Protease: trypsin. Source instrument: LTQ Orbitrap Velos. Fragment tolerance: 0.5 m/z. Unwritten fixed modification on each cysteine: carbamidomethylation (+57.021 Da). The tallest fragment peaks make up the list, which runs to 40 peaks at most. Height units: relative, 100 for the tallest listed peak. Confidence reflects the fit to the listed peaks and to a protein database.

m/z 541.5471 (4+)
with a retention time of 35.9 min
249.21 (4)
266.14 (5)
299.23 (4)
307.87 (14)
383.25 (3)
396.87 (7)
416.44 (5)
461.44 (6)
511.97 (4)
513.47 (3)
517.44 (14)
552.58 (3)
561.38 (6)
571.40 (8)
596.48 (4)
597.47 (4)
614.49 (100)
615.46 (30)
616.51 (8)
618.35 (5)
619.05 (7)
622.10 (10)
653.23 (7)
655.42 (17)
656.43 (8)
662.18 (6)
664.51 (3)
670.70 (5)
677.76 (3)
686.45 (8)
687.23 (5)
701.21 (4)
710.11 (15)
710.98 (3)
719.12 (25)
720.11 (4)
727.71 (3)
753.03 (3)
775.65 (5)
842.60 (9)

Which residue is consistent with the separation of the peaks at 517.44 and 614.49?
Spacing 97.05 -> proline (P), residue mass 97.05.

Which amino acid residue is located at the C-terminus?
Arginine (R).

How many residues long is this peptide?
The peptide is 18 residues long.

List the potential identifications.
  HQLYIHETVNSNIPTKLR (0.99)

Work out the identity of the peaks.
416.44  y3
517.44  y4
614.49  y5
307.87  y5(2+)
571.40  y10(2+)
622.10  y11(2+)
686.45  y12(2+)
266.14  b2
655.42  b5
561.38  b9(2+)
618.35  b10(2+)
719.12  b12(2+)
596.48  y5-H2O
597.47  y5-NH3
249.21  b2-NH3
710.11  b12-H2O(2+)
615.46  y5+i
656.43  b5+i

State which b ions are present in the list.
b2, b5, b9, b10 and b12.

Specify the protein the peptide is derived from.
Fibrinogen beta chain (JEQ12_007054, A0A836CUX2), residues 182 to 199; the same sequence is also encoded elsewhere (other genes: 1).

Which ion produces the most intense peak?
At m/z 614.49: y5, corresponding to the last 5 residues (PTKLR), charge 1+.